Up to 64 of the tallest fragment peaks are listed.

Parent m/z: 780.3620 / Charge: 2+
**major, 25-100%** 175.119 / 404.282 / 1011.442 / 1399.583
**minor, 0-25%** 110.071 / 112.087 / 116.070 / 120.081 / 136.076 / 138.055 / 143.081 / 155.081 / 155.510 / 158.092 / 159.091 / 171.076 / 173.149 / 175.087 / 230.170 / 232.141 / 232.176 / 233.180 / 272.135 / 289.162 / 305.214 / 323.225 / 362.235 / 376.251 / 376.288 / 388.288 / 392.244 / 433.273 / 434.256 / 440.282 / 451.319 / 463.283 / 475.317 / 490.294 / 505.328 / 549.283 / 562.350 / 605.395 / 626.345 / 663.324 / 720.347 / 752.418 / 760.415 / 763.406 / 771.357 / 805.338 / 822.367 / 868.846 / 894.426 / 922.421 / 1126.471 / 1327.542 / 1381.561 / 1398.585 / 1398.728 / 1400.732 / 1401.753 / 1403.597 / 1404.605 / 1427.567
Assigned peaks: 175.119: y1 +R; 289.162: y2 +N; 1011.442: y8; 1126.471: y9 +D; 434.256: b1 +(tmtpro)-E; 549.283: b2 +D; 663.324: b4 +GG; 720.347: b5 +G; 922.421: b6 +W(ox); 158.092: y1-17; 272.135: y2-17; 894.426: a6; 771.357: precursor-18^2; 112.087: imm(R-17); 136.076: imm(Y); 159.091: imm(W); 305.214: intact tag
Best match: (tmtpro)-EDGGGW(ox)WYNR
P(correct): 85%
Other possibilities: (tmtpro)-EDGGGWW(ox)YNR, 5%
Positional isomers that this scan does not fully resolve.
Monoisotopic mass: 1558.7125 Da
Precursor error: -2.0 ppm
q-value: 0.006
Protein: Fibrinogen beta chain (FGB, P02675)
Location: 427-436
Observed mass: 1558.709 Da

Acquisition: The sample comes from Homo sapiens. Proteolytic enzyme: trypsin. Spectra were recorded on Orbitrap Exploris 480 using HCD fragmentation.